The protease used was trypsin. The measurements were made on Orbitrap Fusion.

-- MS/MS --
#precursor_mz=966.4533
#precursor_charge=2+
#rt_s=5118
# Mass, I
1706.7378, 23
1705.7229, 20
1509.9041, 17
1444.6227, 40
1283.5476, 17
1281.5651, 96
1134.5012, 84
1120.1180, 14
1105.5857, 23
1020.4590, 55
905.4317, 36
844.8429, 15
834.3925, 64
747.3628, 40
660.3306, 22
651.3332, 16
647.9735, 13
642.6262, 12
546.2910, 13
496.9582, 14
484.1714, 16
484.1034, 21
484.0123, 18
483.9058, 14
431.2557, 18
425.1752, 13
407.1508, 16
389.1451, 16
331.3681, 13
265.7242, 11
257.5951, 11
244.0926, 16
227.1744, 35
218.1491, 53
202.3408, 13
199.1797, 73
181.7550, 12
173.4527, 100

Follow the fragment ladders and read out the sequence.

The precursor m/z of 966.4533 at charge 2+ translates to a neutral mass of 1930.892 Da.

Stepping through the y ions from the C-terminus, beginning from water plus a proton (19.018):
y2 218.1491: +199.1313 = tentatively A + K, order unknown
y4 431.2557: +213.1066 = tentatively G + R, or N + V, order unknown
y5 546.2910: +115.0353 = D
y6 660.3306: +114.0396 = N
y7 747.3628: +87.0322 = S
y8 834.3925: +87.0297 = S
y9 905.4317: +71.0392 = A
y10 1020.4590: +115.0273 = D
y11 1134.5012: +114.0422 = N
y12 1281.5651: +147.0639 = F
y13 1444.6227: +163.0576 = Y
y? 1705.7229: +261.1002 = tentatively F + N, order unknown
Delta (MH+ - last y): 226.18 = perhaps L/I + L/I

b ladder from the N-terminus, baseline proton = 1.007:
b2 227.1744: +226.1671 = perhaps L/I + L/I
b? 651.3332: +424.1588 = a gap, not read here

Together the steps give <gap 226.1671><gap 261.1002>YFNDASSND<gap 213.1066><gap 199.1313>, with each open stretch written as its mass.

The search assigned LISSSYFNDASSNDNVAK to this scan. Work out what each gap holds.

LI weighs 226.168, for the gap of 226.1671.
SSS weighs 261.096, for the gap of 261.1002.
NV weighs 213.111, for the gap of 213.1066.
AK weighs 199.132, for the gap of 199.1313.
The whole peptide comes to 1930.891 Da, against 1930.892 measured.

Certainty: near certain
Annotated peaks:
a2	199.1797
y2	218.1491
b2	227.1744
y4	431.2557
y5	546.2910
b6	651.3332
y6	660.3306
y7	747.3628
y8	834.3925
y16-NH3++	844.8429
y9	905.4317
y10	1020.4590
y11	1134.5012
y12	1281.5651
y13	1444.6227
y16	1705.7229
y16 isotope	1706.7378